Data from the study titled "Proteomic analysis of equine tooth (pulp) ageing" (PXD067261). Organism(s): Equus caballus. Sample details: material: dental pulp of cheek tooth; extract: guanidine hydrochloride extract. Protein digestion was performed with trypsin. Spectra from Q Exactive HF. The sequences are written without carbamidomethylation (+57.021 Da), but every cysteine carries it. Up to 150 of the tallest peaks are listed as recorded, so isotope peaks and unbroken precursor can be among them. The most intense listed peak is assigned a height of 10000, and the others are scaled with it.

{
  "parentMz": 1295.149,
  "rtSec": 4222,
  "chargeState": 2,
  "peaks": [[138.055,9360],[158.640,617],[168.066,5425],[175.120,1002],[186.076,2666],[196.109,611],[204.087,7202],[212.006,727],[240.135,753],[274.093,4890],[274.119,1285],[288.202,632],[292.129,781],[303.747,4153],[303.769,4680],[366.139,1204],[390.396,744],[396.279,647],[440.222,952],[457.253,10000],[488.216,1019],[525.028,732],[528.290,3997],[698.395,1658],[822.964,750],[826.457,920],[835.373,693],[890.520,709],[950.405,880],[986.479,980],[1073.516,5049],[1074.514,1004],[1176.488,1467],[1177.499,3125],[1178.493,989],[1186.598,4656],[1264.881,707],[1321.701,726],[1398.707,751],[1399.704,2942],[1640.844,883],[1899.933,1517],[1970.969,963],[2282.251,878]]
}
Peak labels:
m/z 175.120: y1 +R
m/z 457.253: y4 +PQG
m/z 528.290: y5 +A
m/z 698.395: y7 +GL
m/z 826.457: y8 +Q
m/z 986.479: y9 +C
m/z 1073.516: y10 +S
m/z 1186.598: y11 +I
m/z 1399.704: y13 +NV
m/z 1640.844: y15 +QL
m/z 1899.933: y18 +GSD
m/z 1970.969: y19 +A
m/z 440.222: y4-17
m/z 488.216: b5-18
m/z 274.119: internal-FGS-18
m/z 292.129: internal-FGS
m/z 1074.514: y10 13C
Likeliest peptide: DVFGSIAGSDQLNVISCQGLAPQGR
P(correct): 0.99
PTMs: only the fixed ones
Molecular formula: C109H177N33O38S
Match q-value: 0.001
Protein match: Collagen alpha-1(VI) chain (COL6A1, A0A3Q2KM06)
Protein's organism: Equus caballus
Observed mass: 2588.283 Da